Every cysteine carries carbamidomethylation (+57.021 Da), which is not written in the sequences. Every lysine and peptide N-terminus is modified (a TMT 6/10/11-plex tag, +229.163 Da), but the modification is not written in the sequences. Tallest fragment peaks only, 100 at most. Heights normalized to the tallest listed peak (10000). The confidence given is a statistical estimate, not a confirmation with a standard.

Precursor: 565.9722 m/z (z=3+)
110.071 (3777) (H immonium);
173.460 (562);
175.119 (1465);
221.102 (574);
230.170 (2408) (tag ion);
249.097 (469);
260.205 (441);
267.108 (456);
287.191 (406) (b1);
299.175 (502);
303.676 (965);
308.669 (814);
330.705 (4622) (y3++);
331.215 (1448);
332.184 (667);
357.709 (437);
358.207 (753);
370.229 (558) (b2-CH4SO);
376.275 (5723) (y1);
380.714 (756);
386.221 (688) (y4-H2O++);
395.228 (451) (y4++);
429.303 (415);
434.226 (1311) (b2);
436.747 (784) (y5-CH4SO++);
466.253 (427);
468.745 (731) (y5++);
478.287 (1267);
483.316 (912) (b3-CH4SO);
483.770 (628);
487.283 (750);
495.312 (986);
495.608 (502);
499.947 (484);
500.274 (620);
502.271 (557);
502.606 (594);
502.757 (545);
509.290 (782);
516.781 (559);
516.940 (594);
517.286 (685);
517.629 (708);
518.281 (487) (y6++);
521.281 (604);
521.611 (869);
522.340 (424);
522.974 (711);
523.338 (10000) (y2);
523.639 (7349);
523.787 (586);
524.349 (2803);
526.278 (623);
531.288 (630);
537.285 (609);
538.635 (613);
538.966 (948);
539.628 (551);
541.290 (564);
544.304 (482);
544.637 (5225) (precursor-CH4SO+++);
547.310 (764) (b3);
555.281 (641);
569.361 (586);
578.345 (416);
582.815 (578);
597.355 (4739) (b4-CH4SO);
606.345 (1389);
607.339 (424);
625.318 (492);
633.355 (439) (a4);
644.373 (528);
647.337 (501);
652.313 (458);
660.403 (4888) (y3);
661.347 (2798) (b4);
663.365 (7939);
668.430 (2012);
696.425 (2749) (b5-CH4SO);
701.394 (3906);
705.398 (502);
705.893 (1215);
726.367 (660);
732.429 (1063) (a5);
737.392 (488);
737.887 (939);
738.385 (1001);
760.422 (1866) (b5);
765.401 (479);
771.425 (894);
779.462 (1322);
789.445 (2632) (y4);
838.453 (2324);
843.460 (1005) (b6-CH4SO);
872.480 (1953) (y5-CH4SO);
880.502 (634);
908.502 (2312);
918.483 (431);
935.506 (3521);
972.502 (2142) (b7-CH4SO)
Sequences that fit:
1) GM[Oxidation]LNVM[Oxidation]EHFK	99%
PTMs: oxidation on M2 and oxidation on M6 | Elemental formula: C69[13C]8H124N16[15N]2O20S2 | Monoisotopic mass: 1694.8890 Da | Error: +3.4 ppm | Intensity explained: 46% | Bonds covered: 9 of 9
Probably co-isolated: TFQGPPHGIQVER [z=3] - y1 175.119, b2 478.287, y4 531.288, b3 606.345, y5 644.373, b4 663.365, y6 701.394, y7 838.453, y8 935.506

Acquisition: Species sampled: Arabidopsis thaliana. Liquid nitrogen grinding, urea lysis, TCA precipitation, trypsin digestion, TMT 6-plex labelling, high pH RP-HPLC into 18 fractions, nanoLC-MS/MS on Q Exactive with EASY-nLC 1000. Sample details: material: seedling. Protein cleavage by trypsin. Data were collected with HCD fragmentation on Q Exactive.